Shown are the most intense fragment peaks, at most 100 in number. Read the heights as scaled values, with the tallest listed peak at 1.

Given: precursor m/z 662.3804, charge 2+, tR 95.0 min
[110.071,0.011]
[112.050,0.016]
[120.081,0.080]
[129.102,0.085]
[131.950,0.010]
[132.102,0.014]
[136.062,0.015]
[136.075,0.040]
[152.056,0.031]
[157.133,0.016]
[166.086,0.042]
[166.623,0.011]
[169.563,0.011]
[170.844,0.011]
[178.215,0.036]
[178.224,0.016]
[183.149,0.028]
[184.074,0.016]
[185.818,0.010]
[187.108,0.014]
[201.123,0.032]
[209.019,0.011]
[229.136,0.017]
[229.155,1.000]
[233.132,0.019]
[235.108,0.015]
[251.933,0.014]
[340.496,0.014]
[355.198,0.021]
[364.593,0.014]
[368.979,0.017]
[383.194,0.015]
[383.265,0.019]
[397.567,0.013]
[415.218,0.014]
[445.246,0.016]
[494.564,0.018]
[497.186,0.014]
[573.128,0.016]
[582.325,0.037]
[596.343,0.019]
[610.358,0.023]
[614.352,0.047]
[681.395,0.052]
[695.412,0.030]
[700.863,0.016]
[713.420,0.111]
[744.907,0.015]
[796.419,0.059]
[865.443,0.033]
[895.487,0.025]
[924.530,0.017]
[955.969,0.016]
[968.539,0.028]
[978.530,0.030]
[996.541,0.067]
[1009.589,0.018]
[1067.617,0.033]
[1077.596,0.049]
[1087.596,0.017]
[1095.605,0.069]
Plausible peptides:
1. (pyro)-QTGIKAVDSLVPI, high
Modified residues: cyclisation to pyroglutamate on the N-terminus
Elemental formula: C60H102N14O19
Calculated mass: 1322.7446 Da
Precursor error: +1.3 ppm
Share of listed intensity explained: 60%
Bond coverage: 7 of 12
Observed mass: 1322.746 Da
Residues the ladder does not order: Q1-I4, K5-A6, S9-L10
Annotated peaks: y1+ 132.102; internal-SL 201.123; y2+ 229.155; a4+ 355.198; b4+ 383.194; internal-VDSL 415.218; b6+ 582.325; b7+ 681.395; b8+ 796.419; b9-H2O+ 865.443; y9-NH3+ 924.530; a10+ 968.539; b10-H2O+ 978.530; b10+ 996.541; a11+ 1067.617; b11-H2O+ 1077.596; b11+ 1095.605

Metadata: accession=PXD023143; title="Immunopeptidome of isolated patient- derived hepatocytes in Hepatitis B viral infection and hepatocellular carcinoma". Species of origin: Homo sapiens. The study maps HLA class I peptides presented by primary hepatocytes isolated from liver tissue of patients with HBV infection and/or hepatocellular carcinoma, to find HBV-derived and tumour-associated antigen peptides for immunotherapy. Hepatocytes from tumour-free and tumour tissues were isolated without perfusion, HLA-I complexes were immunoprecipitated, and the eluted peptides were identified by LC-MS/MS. Experimental condition: extract: HLA-I bound peptides (immunoprecipitation). No digest: the peptides were measured without adding a protease. Instrument: Orbitrap Fusion Lumos; fragmentation: HCD.